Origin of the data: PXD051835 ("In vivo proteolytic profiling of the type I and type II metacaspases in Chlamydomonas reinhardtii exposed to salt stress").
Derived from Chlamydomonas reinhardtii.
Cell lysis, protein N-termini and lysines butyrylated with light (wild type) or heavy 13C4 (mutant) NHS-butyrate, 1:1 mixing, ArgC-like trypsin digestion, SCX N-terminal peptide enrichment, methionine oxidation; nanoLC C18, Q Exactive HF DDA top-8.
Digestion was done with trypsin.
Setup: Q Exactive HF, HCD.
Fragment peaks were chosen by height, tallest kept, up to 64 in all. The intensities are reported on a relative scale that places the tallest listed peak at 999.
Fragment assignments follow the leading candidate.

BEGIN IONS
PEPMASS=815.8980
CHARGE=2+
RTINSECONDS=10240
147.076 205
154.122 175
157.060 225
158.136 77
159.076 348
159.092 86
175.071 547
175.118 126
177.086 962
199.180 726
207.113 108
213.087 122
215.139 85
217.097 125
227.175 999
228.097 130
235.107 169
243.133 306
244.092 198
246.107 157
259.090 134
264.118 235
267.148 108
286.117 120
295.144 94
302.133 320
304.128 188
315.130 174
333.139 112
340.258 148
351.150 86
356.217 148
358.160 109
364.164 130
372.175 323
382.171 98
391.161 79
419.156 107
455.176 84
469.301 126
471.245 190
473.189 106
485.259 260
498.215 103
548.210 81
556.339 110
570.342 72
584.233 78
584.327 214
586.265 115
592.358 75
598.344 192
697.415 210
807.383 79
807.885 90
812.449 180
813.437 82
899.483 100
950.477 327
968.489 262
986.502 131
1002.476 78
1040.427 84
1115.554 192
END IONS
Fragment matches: b2 227.18; y2 177.09; a2 199.18; internal SS 175.07; y2-H2O 159.08; internal LEE 372.18; internal VDS 302.13; internal LE 243.13; b9-H2O 968.49; internal LLEE 485.26; y3 264.12; internal SS-H2O 157.06; b6 697.42; internal SS-CO 147.08; b5 598.34; b10-H2O 1115.55; internal LEEV 471.25; internal SF 235.11; y3-H2O 246.11; b3 340.26; internal LLE 356.22; internal EE 259.09; b9 986.50; b4 469.30; internal SF-H2O 217.10; y4-H2O 333.14; internal EEV 358.16; internal SF-CO 207.11; internal FF-CO 267.15; internal EEVD 473.19; y5 498.22; internal FF 295.14; prec-NH3^2+ M+1 807.89; y4 351.15; internal LE-CO 215.14; prec-NH3^2+ 807.38
Peptide call: ILLEEVDSSFFSSSA
Assignment confidence: 0.99
Modified residues: none; Elemental formula: C73H111N15O27; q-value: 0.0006; Protein: Uncharacterized protein (CHLRE_03g145507v5, A8J311); Organism: Chlamydomonas reinhardtii; Residues the ladder does not order: D7-S9, S14-A15